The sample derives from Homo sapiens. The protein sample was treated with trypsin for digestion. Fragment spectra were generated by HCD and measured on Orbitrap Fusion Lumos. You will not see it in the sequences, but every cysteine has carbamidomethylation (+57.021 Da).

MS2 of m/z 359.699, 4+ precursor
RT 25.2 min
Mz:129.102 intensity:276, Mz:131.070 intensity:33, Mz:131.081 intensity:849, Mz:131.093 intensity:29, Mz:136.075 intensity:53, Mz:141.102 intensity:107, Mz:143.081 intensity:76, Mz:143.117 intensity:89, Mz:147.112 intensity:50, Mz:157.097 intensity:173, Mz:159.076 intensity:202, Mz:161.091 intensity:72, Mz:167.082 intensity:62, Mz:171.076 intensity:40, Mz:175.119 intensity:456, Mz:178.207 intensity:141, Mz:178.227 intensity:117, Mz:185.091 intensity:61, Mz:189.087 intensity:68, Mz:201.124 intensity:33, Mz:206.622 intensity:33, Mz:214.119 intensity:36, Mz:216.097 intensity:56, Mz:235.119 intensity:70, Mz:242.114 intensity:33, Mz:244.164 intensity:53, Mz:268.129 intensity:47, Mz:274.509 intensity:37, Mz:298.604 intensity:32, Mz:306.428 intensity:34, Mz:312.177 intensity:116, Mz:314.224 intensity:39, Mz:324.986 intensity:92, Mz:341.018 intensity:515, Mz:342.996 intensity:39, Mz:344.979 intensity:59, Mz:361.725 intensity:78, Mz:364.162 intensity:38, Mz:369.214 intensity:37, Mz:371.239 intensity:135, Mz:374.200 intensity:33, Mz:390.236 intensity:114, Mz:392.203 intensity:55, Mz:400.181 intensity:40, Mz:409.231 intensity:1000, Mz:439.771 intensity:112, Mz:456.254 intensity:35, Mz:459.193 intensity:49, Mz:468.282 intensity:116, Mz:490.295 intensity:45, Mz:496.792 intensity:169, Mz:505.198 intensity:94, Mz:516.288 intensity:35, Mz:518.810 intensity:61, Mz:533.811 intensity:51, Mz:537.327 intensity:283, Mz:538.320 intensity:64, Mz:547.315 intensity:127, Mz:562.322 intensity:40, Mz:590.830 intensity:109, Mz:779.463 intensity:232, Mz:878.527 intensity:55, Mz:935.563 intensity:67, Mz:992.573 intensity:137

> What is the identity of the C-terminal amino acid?
R, arginine.

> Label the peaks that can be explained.
y1 +R	175.119
y2 +H	312.177
y3 +P	409.231
y4 +K	537.327
y5 +K(gg)	779.463
y5++	390.236
y6 +V	878.527
y6++	439.771
y7 +G	935.563
y7++	468.282
y8 +G	992.573
y8++	496.792
y9++ +T	547.315
y10++ +S	590.830
b2 +SA	159.076
y3-NH3	392.203
a2	131.081
internal GV-CO	129.102
internal GV	157.097
internal ST-CO	161.091
internal PS-H2O	167.082
internal ST-H2O	171.076
internal PS	185.091
internal ST	189.087
internal GGV	214.119
internal TGG	216.097
internal PH	235.119
internal K(gg)K	371.239
internal PSTGG	400.181
internal GGVK(gg)	456.254

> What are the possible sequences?
SAPSTGGVK(gg)KPHR
Posterior probability: 0.98
Runners-up: nothing close

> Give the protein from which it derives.
Histone H3.3 (H3-3A, P84243), residues 29 to 41.